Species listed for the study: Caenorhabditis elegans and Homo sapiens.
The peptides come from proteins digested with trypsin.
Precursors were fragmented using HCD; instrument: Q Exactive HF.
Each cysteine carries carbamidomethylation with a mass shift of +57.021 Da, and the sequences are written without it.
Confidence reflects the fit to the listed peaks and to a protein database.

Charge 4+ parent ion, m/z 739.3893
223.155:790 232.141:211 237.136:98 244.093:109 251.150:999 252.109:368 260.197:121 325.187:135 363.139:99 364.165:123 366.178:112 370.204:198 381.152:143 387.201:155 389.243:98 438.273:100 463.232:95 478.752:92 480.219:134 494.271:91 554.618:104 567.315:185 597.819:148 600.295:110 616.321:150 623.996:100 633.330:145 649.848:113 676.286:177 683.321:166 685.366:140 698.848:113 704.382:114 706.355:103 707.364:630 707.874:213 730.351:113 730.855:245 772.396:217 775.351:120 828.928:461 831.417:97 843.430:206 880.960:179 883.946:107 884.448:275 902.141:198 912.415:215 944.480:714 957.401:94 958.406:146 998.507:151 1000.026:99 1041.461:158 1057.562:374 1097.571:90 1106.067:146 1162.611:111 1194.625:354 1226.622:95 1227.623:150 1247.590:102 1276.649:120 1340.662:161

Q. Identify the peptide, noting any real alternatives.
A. HLHIDKPDTLQPEHVHITASGLQPDR (0.99)

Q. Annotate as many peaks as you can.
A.
| m/z | ion |
|---|---|
| 223.155 | a2 |
| 237.136 | internal-HV |
| 251.150 | b2 |
| 364.165 | internal-PEH |
| 366.178 | internal-HID |
| 370.204 | b3-H2O |
| 387.201 | y3 |
| 463.232 | internal-PEHV |
| 478.752 | b8^2 |
| 494.271 | internal-HIDK |
| 554.618 | b14^3 |
| 597.819 | y11^2 |
| 616.321 | b5 |
| 633.330 | b16^3 |
| 649.848 | b11^2 |
| 685.366 | y6 |
| 707.364 | y13-NH3^2 |
| 772.396 | y7 |
| 828.928 | y15^2 |
| 831.417 | b14^2 |
| 843.430 | y8 |
| 880.960 | b15^2 |
| 883.946 | y16-H2O^2 |
| 884.448 | y16-NH3^2 |
| 902.141 | y24^3 |
| 944.480 | y9 |
| 1000.026 | y18^2 |
| 1106.067 | y20^2 |
| 1194.625 | y11 |
| 1227.623 | y22^2 |

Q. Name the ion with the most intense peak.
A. The peak at m/z 251.150 is the ion b2, which here means the first 2 residues (HL), charge 1+.

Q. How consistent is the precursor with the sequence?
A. The error is +4.1 ppm relative to the theoretical m/z of 739.3862.

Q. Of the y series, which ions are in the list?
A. y3, y6, y7, y8, y9, y11, y15, y18, y20, y22 and y24.

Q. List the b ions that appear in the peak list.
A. b2, b5, b8, b11, b14, b15 and b16.